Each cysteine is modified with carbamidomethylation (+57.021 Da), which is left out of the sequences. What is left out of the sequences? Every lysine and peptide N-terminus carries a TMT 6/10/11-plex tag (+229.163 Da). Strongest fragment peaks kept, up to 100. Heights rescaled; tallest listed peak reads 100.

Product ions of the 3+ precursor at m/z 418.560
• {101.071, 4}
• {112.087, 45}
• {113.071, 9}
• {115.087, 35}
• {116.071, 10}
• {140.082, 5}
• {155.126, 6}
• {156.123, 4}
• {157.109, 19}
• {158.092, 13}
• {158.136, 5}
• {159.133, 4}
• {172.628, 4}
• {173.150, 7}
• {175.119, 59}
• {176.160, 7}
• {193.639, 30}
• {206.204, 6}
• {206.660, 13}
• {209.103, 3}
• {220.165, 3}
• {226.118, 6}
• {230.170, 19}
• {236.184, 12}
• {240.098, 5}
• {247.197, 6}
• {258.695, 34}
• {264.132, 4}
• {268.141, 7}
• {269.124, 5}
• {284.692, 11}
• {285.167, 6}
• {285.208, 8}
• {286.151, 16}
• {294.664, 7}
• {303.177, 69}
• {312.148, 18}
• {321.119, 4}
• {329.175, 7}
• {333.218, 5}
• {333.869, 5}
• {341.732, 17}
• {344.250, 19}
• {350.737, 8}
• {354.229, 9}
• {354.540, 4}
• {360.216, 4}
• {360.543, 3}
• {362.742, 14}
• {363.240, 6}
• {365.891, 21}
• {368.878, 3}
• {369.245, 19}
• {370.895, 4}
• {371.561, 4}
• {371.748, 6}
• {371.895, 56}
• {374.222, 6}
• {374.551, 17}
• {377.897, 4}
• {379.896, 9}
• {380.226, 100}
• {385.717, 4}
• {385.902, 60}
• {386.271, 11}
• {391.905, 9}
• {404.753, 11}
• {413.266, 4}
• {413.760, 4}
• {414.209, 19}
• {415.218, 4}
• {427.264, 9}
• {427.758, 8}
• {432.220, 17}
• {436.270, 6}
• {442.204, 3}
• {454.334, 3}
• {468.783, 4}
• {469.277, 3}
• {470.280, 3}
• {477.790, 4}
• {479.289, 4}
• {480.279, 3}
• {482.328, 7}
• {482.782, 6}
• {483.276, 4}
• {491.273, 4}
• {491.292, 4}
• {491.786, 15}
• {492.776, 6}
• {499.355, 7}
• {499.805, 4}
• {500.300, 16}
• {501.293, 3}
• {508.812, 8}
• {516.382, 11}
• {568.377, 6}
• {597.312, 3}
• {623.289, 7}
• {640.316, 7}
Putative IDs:
1) RLS[Phospho]REQR (99%)
Calculated monoisotopic mass: 1252.6604 Da | Share of listed intensity explained: 40% | Bonds covered: 6 of 6 | Order not fixed by the main ion series: none
Assignments:
303.177: y2
385.902: precursor-H3PO4+++
175.119: y1
112.087: immonium R-NH3
193.639: b1++
157.109: y1-H2O
230.170: tag ion
414.209: y3-H2O
432.220: y3
286.151: y2-NH3
362.742: b4-H3PO4++
158.092: y1-NH3
386.271: b1
284.692: b3-H3PO4++
427.264: b5-H3PO4++
329.175: y5-H3PO4++
294.664: y4++
482.328: b2-NH3
499.355: b2
285.167: y2-H2O
568.377: b3-H3PO4
363.240: b4-H3PO4++ isotope
491.292: b6-H3PO4++
385.717: y6-H3PO4++
415.218: y3-H2O isotope
101.071: immonium Q

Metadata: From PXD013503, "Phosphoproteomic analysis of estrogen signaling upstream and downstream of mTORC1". Species: Homo sapiens. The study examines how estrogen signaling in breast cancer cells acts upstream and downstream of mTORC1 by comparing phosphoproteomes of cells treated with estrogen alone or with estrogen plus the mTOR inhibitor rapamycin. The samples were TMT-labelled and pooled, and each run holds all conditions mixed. Experimental condition: strain: MCF-7; material: cells; mixed conditions: estrogen; estrogen plus rapamycin. Instrument of acquisition: Q Exactive.